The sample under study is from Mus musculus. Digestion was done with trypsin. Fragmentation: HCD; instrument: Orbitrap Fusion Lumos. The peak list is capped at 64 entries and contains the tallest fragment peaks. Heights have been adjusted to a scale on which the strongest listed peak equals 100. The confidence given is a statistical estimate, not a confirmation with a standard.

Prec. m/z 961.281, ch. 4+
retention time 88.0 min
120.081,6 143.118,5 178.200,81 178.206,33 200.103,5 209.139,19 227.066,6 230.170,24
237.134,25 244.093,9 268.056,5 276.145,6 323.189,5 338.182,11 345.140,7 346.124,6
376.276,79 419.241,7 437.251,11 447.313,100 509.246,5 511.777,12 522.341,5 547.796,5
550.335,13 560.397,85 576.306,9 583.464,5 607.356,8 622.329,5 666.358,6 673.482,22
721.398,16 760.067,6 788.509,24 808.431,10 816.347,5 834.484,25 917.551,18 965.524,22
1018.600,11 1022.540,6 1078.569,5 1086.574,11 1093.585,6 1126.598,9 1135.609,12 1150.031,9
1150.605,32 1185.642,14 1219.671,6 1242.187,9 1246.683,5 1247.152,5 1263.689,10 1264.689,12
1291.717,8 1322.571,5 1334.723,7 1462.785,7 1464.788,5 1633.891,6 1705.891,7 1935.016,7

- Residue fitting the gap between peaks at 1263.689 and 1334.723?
  The residue matching the gap of 71.034 is alanine (A), residue mass 71.037.

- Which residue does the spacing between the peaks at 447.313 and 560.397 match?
  gap=113.084; residue=leucine or isoleucine (L/I); residue mass=113.084

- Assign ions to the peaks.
  internal-AQ at 200.103, a2 at 209.139, tag ion at 230.170, b2 at 237.134, internal-DQ at 244.093, b3 at 338.182, internal-DQT at 345.140, internal-TED at 346.124, y1 at 376.276, b4-H2O at 419.241, b4 at 437.251, y2 at 447.313, b11^2+ at 511.777, a5 at 522.341, b5 at 550.335, y3 at 560.397, b6 at 607.356, y4 at 673.482, b8 at 721.398, y5 at 788.509, b18-NH3^2+ at 808.431, b9 at 834.484, y6 at 917.551, b10 at 965.524, y7 at 1018.600, b11 at 1022.540, b12 at 1093.585, b25-H2O^2+ at 1126.598, b25^2+ at 1135.609, b13 at 1150.605, b14 at 1263.689, b14 13C at 1264.689, b15 at 1334.723, b16 at 1462.785

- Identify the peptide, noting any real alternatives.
  HVTVIGGGLMGAGIAQVAAATGHTVVLVDQTEDILAK[+229.1629]
Confidence: firm
Lower-ranked matches: none close

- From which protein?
  Hydroxyacyl-coenzyme A dehydrogenase, mitochondrial (Hadh, Q61425), residues 29 to 65.